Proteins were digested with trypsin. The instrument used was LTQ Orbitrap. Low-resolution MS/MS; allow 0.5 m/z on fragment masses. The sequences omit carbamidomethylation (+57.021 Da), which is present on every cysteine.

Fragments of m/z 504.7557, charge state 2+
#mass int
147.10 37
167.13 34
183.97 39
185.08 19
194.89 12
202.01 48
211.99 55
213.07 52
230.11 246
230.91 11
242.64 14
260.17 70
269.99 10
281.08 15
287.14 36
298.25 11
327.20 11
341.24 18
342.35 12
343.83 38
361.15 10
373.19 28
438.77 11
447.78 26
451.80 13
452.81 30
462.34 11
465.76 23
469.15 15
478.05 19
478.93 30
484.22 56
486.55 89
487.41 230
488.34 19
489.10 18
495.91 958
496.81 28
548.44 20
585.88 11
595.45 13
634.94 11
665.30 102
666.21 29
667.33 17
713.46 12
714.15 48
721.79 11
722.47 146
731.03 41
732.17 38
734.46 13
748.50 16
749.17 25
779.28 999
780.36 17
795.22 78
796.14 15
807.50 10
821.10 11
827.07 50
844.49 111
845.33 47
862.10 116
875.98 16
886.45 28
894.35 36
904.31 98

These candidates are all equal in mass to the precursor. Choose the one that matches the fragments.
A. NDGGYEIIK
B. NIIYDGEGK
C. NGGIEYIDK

The answer is A. b and y ions matched: 13 for A, 5 for B and 8 for C.

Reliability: secure, 99%
Interpreted peaks:
* 147.10 = y(1)
* 202.01 = a(2)
* 211.99 = b(2)-H2O
* 230.11 = b(2)
* 260.17 = y(2)
* 287.14 = b(3)
* 373.19 = y(3)
* 447.78 = y(8)^2
* 484.22 = y(4)-H2O
* 495.91 = p-H2O^2
* 665.30 = y(5)
* 666.21 = y(5)+i
* 722.47 = y(6)
* 749.17 = b(7)
* 779.28 = y(7)
* 780.36 = y(7)+i
* 844.49 = b(8)-H2O
* 862.10 = b(8)
* 894.35 = y(8)